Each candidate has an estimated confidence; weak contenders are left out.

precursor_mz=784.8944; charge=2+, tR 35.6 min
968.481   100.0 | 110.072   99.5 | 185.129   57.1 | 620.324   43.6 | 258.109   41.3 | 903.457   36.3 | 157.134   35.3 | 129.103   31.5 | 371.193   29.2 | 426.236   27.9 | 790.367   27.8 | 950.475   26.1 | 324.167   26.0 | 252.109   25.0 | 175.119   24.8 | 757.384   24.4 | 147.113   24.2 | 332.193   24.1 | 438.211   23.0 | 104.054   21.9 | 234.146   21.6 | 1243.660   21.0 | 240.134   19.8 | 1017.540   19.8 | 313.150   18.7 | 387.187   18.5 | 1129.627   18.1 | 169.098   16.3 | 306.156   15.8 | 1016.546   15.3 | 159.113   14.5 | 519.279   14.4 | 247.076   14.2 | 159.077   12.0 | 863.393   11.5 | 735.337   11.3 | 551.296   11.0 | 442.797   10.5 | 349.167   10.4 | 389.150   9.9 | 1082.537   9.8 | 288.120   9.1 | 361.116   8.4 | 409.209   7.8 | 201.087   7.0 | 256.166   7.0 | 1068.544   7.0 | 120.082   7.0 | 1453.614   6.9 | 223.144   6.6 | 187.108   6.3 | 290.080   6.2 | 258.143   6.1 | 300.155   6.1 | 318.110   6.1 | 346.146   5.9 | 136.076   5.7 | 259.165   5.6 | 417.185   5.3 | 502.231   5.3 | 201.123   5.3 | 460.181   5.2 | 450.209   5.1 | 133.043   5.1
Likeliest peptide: LAADMVPNHTGIDSK (confidence 0.70); alternatively LAADMVPNHTGLDSK (confidence 0.25)
Neutral mass: 1567.774 Da
Fragment annotation under the best match: {"Imm-M": 104.054, "Imm-H": 110.072, "y1-H2O": 129.103, "y1": 147.113, "a2": 157.134, "TG internal": 159.077, "b2": 185.129, "y2": 234.146, "DM internal": 247.076, "NH internal": 252.109, "b3": 256.166, "AAD internal": 258.109, "ADM internal": 318.110, "DMV internal": 346.146, "b4": 371.193, "TGID internal": 387.187, "AADM internal": 389.150, "PNHT internal": 450.209, "b5": 502.231, "y5": 519.279, "y6": 620.324, "y7": 757.384, "y9-H2O": 950.475, "y9": 968.481}
Probably co-isolated: SVHNLIIGEQTAER, 2+, precursor 783.92. Ions: y1 175.119, b2 187.108, b3 324.167, b4 438.211, b5 551.296, y7 790.367, y8 903.457, y9 1016.546, y10 1129.627, y11 1243.660

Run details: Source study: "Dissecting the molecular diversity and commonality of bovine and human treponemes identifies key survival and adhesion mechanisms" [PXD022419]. Recorded for this sample: organism: Treponema sp. T19; material: cell pellet. Proteolytic enzyme: trypsin. Spectra were acquired on Q Exactive.